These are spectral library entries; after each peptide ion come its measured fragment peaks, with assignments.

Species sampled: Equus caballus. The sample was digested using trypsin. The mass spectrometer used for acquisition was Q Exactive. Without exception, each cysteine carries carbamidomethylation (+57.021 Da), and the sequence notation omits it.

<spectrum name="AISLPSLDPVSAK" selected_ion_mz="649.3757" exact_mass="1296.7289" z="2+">
<mz_values>157.134 254.150 501.303 185.128 913.498 272.160 110.072 413.203 201.123 338.146 330.181 173.128 120.081 263.139 457.253 203.103 305.182 147.113 136.076 129.102 185.092 310.151 816.446 101.071 247.144 1113.614 183.113 320.160 229.118 616.331 348.192 339.239 355.197 169.134 155.081 130.086 197.128 246.181 367.233 457.218</mz_values>
<intensity_values>100.0 95.5 82.3 79.2 75.9 58.4 50.5 43.8 43.6 37.8 34.3 29.9 27.7 25.7 24.8 24.4 21.1 18.9 18.0 17.8 16.0 15.8 15.6 14.3 14.3 12.1 11.9 11.7 11.4 10.8 10.2 9.4 8.7 8.6 8.5 8.3 8.2 8.2 7.9 7.6</intensity_values>
<ann>"a2" "b3-H2O" "y5" "b2" "y9" "b3" "" "internal-PSLD" "y2-NH3" "" "" "" "" "" "y9^2" "" "y3" "y1" "" "y1-H2O" "internal-PS" "" "y8" "" "" "y11" "" "" "internal-LD" "y6" "" "" "internal-PVSA" "internal-PV-CO" "" "y1-NH3" "internal-PV" "" "b4-H2O" ""</ann>
</spectrum>
Probability: 0.99

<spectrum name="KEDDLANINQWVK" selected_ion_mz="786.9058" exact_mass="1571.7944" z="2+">
<mz_values>129.103 159.092 147.113 130.065 130.087 246.182 120.081 136.076 240.135 432.261 101.072 1141.552 228.135 972.525 243.109 373.172 674.363 101.108 672.320 899.447 429.189 258.145 488.199 449.591 200.140 442.193 132.077 258.160 601.284 299.171 901.487 186.088 110.072 132.081 360.104 201.124 175.119 199.108 213.124</mz_values>
<intensity_values>100.0 58.0 34.0 24.8 22.8 21.4 19.9 19.5 17.8 15.4 15.2 14.7 12.0 11.7 11.6 10.9 9.1 8.3 8.0 7.8 7.5 7.4 6.7 6.7 6.5 6.4 6.0 6.0 5.9 5.6 5.6 5.6 5.3 5.1 3.3 3.3 3.3 3.3 3.2</intensity_values>
<ann>"y1-H2O" "W immonium" "y1" "" "y1-NH3" "y2" "" "" "b2-H2O" "y3" "Q immonium" "b10" "internal-NI" "y8" "internal-NQ" "b3" "y5" "a1" "b6" "b8" "internal-NQW" "b2" "b4" "" "internal-NI-CO" "" "" "" "b5" "internal-LAN" "y7" "internal-AN" "" "" "internal-EDD" "" "" "" ""</ann>
</spectrum>
Probability: 0.99